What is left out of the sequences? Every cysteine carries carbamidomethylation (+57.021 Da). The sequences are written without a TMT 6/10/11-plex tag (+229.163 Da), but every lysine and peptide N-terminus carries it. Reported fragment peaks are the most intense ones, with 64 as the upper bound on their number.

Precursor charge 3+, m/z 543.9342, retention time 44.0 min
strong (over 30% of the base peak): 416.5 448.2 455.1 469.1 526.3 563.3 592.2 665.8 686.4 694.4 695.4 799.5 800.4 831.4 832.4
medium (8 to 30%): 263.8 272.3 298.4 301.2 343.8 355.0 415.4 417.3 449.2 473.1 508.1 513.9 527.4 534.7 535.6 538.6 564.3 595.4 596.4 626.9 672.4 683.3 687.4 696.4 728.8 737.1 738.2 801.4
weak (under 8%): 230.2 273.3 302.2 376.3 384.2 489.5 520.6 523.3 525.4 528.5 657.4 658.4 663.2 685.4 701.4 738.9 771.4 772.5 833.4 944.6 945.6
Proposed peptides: {"APQCIHMDCLR": "99%"}
Mods: only the fixed ones
Molecular formula: C64[13C]4H113N20[15N]O19S3
Theoretical neutral mass: 1628.7788 Da
Intensity explained: 51%
Protein's organism: Homo sapiens
Residues the ladder does not order: P2-Q3, C9-L10
Identified fragments:
y3	448.2
y4	563.3
y5	694.4
y6	831.4
y6^2	416.5
y7	944.6
y7^2	473.1
y10^2	665.8
b1	301.2
b3	526.3
b4	686.4
b5	799.5
b6^2	469.1
b7^2	534.7
b8^2	592.2
b10^2	728.8
b7-H2O^2	525.4
a4	658.4
y3 isotope	449.2

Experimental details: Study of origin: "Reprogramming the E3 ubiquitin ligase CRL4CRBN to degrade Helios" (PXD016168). Origin (species): Homo sapiens. For digestion, trypsin was used. Fragment spectra were generated by CID and measured on Orbitrap Fusion Lumos. Fragments were measured at unit resolution, so match them within 0.5 m/z.